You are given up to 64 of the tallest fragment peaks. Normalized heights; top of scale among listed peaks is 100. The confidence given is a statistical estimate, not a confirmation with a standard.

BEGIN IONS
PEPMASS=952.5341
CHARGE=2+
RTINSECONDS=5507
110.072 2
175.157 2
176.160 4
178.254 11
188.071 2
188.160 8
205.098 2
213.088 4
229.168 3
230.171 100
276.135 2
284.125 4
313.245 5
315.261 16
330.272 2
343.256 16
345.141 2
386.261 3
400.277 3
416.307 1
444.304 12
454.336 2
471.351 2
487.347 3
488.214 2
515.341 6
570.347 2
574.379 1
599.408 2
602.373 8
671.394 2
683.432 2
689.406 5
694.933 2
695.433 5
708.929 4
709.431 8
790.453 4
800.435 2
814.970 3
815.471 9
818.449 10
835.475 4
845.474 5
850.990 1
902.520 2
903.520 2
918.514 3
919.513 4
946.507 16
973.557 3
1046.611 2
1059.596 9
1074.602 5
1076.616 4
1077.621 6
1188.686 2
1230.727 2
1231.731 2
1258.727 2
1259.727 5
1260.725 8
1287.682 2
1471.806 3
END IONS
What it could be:
1. [TMT6plex]-ITASSEQLK[TMT6plex]PDAW - 0.99
Mass error: +4.2 ppm; Share of listed intensity explained: 65%; Backbone bonds with an ion: 11 of 12; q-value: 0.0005; Observed mass: 1903.054 Da; Peptide ends: one end was not made by the enzyme
Peak identities: 205.098 y1+, 230.171 tag ion, 276.135 y2+, 284.125 internal PDA, 315.261 a1+, 343.256 b1+, 345.141 internal SEQ, 416.307 a2+, 444.304 b2+, 487.347 a3+, 488.214 y4+, 515.341 b3+, 570.347 internal K[TMT6plex]PD, 574.379 a4+, 599.408 internal QLK[TMT6plex], 602.373 b4+, 671.394 b5-H2O+, 683.432 internal LK[TMT6plex]PD, 689.406 b5+, 708.929 b9++, 790.453 a6+, 800.435 b6-H2O+, 814.970 b11++, 818.449 b6+, 845.474 y5+, 918.514 a7+, 919.513 a7+ isotope, 946.507 b7+, 1059.596 b8+

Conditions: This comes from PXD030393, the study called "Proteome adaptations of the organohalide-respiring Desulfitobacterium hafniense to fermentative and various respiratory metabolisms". Source organism: Desulfitobacterium hafniense DCB-2. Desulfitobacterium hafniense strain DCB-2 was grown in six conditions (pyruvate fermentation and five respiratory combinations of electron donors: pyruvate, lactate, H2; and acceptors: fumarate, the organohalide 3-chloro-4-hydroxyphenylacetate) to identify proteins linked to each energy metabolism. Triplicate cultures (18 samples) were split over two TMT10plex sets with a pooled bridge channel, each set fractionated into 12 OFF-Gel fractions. Sample details: strain: DCB-2; material: cells; extract: OFF-Gel peptide fraction; fraction: 02. The protease here was trypsin. Fragmentation by HCD; spectra measured on Orbitrap Fusion Lumos.